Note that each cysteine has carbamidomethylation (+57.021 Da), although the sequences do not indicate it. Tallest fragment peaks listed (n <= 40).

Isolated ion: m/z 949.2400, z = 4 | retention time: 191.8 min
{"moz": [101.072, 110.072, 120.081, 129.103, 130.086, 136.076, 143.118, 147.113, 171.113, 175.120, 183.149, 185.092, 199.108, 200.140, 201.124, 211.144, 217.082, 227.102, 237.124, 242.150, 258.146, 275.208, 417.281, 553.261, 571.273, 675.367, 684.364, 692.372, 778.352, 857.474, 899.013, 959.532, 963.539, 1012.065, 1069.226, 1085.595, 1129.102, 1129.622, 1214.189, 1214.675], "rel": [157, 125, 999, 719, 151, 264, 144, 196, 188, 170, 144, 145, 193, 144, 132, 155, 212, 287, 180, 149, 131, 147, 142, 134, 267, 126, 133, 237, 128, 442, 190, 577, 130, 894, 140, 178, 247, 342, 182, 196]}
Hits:
- SELGTTPSGGGFFQGISFPEISTRPPLGSTELQAAKK via the M+1 peak	0.70
- SELGTTPSGGGFFQ(+0.98)GISFPEISTRPPLGSTELQAAKK	0.20
Measured neutral mass: 3792.931 Da (M+1 peak)
Assigned peaks (first sequence):
ion	m/z
Imm-Q	101.072
Imm-F	120.081
y1-H2O	129.103
y1-NH3	130.086
int. LG-CO	143.118
y1	147.113
int. LG	171.113
int. PL-CO	183.149
int. PS	185.092
int. TP	199.108
int. AK	200.140
int. IS	201.124
int. PL	211.144
b2	217.082
int. PE	227.102
int. LQ	242.150
int. GIS	258.146
y2	275.208
y4	417.281
b6-H2O	571.273
int. PEISTR	684.364
y17²⁺	899.013
y18²⁺	963.539
y19²⁺	1012.065
y20²⁺	1085.595
y21²⁺	1129.102

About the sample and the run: organism=Homo sapiens. Sample conditions: material: peripheral blood mononuclear cells; treatment: inflammatory stimulation plus dexamethasone; extract: nuclear proteins; method: Q Exactive LC-MS/MS. Peptide fragmentation: HCD.